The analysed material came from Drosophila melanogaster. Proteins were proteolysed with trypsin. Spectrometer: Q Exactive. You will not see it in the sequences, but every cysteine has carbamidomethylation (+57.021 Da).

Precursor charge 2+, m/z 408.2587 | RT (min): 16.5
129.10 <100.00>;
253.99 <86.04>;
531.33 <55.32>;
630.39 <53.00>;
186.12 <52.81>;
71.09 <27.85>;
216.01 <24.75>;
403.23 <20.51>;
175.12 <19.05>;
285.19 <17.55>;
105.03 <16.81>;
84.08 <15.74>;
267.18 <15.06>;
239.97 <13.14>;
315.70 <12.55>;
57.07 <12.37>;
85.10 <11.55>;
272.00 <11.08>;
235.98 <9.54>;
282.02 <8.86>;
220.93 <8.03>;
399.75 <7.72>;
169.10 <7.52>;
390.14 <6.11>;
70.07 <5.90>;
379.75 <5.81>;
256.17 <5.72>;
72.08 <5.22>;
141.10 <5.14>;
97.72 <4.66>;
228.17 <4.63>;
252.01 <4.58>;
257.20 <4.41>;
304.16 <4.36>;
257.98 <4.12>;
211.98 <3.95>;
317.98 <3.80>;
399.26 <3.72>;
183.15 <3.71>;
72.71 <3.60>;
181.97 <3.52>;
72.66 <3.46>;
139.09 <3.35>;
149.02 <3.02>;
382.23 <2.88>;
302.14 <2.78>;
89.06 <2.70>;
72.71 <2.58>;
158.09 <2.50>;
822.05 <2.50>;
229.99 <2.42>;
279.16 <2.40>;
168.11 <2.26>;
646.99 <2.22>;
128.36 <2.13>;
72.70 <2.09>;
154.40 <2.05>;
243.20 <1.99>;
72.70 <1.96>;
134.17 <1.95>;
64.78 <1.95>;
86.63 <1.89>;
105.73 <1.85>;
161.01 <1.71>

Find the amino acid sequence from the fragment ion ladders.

Precursor at m/z 408.2587 and 2+, hence neutral mass 814.503 Da.

y series (read from the C-terminus; start 19.018, water plus a proton):
y1 175.12: +156.10 = R
y2 304.16: +129.04 = E
y3 403.23: +99.07 = V
y4 531.33: +128.10 = K
y5 630.39: +99.06 = V
Mass difference, last y ion to MH+: 185.12 = a gap that could be G + K

The b series goes from the N-terminus, and its starting value is a proton (1.007):
b2 186.12: +185.11 = a gap that could be G + K
b3 285.19: +99.07 = V

These steps get as far as [gap 185.11]VKVER, leaving the gaps open.

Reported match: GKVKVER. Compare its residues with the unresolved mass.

185.11 = GK (calculated 185.116)
The whole peptide comes to 814.502 Da, against 814.503 measured.

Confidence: high
Fragment ions:
- 175.12: y1
- 304.16: y2
- 403.23: y3
- 531.33: y4
- 630.39: y5
- 315.70: y5(2+)
- 379.75: y6(2+)
- 186.12: b2
- 285.19: b3
- 158.09: y1-NH3
- 168.11: b2-H2O
- 169.10: b2-NH3
- 267.18: b3-H2O
- 257.20: a3
- 399.26: precursor-H2O(2+)
- 399.75: precursor-NH3(2+)
- 72.08: Imm-V
- 84.08: Imm-K-NH3